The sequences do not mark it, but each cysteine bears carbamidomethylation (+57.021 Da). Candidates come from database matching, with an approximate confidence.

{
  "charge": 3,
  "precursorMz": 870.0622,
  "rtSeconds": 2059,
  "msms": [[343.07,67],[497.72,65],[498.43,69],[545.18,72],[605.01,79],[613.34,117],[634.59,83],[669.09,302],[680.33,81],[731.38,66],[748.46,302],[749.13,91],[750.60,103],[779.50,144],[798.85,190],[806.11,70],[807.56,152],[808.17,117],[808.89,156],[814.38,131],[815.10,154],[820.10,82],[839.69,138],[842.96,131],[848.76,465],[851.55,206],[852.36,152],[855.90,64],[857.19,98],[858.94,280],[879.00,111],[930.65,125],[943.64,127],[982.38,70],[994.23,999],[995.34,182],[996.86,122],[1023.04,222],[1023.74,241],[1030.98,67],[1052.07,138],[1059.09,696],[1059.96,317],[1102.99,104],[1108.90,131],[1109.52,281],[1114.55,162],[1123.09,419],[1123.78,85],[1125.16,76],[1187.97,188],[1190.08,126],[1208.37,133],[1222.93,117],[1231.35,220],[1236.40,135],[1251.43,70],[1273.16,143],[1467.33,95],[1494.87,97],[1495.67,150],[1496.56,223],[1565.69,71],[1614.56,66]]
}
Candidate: M[Oxidation]SEQACEEAGYKVDPEVSM[Oxidation]IFR (confidence 0.90)
Elemental formula: C109H170N28O40S3
Monoisotopic mass: 2607.1291 Da
Precursor mass error: +13.7 ppm
Intensity explained: 45%
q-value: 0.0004
Source protein: Formate acetyltransferase (C8U37_10827, A0A2T5IKY9)
Residues: 110-131
Protein's organism: Trichococcus patagoniensis
Residues whose order the peaks leave open: A9-K12, V13-D14, P15-R22
Identified fragments: 994.23 y8, 497.72 y8^2+, 605.01 y10^2+, 814.38 y14^2+, 879.00 y15^2+, 943.64 y16^2+, 1023.74 y17^2+, 1059.09 y18^2+, 1123.09 y19^2+, 749.13 y19^3+, 1187.97 y20^2+, 1231.35 y21^2+, 1614.56 b14, 808.17 b14^2+, 545.18 b5-18, 798.85 b14-18^2+, 669.09 y11^2+ or y5, 750.60 y12^2+ or b13^2+, 1109.52 y9 or b10, 1208.37 y10 or b21-18^2+, 995.34 y8 iso1

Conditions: Material from Trichococcus patagoniensis was analysed. Experimental condition: strain: DSM 18806T; material: cells; treatment: growth at 0 °C; extract: French press lysate, in-gel tryptic digest; fraction: gel slice c. The sample was digested using trypsin. Tandem mass spectra were obtained on LTQ Orbitrap by means of CID fragmentation. MS2 resolution: low (0.5 m/z tolerance).